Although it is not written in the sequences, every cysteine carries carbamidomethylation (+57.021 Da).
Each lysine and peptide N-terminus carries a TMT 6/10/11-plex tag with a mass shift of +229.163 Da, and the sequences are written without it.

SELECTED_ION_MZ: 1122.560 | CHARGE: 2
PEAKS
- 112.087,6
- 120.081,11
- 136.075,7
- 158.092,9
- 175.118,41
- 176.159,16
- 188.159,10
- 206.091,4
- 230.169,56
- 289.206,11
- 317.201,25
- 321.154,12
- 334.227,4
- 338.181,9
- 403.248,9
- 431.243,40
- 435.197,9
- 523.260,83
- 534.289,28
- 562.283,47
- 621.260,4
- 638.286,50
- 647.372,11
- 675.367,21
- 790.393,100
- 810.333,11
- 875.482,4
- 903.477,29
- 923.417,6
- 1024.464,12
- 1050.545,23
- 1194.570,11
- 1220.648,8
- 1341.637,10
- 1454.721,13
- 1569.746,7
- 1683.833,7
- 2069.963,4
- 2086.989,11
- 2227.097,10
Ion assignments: [(175.12, "y1 +R"), (338.18, "y2 +Y"), (523.26, "y4 +AN"), (638.29, "y5 +D"), (810.33, "y7 +GD"), (923.42, "y8 +I"), (1024.46, "y9 +T"), (1194.57, "y11 +AV"), (1341.64, "y12 +F"), (1454.72, "y13 +I"), (1569.75, "y14 +D"), (317.20, "b1 +S"), (431.24, "b2 +N"), (562.28, "b3 +M"), (675.37, "b4 +I"), (790.39, "b5 +D"), (903.48, "b6 +I"), (1050.55, "b7 +F"), (1220.65, "b9 +AV"), (158.09, "y1-NH3"), (321.15, "y2-NH3"), (435.20, "y3-NH3"), (621.26, "y5-NH3"), (289.21, "a1"), (403.25, "a2"), (534.29, "a3"), (647.37, "a4"), (875.48, "a6"), (112.09, "immonium R-NH3"), (120.08, "immonium F"), (136.08, "immonium Y"), (230.17, "cleaved tag")]
ID: SNMIDIFAVTIGDDANYR
P(correct): 99%
Theoretical neutral mass: 2243.1095 Da
Cleavages seen: 14 of 17
Protein match: Uncharacterized protein (NEMVEDRAFT_v1g207295, A7S5X4)
Protein positions: 919-936
Precursor neutral mass: 2243.105 Da
Stretches of unproven order: A8-V9, G12-D13, A15-N16

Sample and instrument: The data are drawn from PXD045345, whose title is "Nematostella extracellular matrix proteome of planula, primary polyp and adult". The origin of the sample is Nematostella vectensis. Conditions of this sample: material: decellularized mesoglea (extracellular matrix). The proteins had been digested by trypsin. The mass spectrometer used for acquisition was Q Exactive.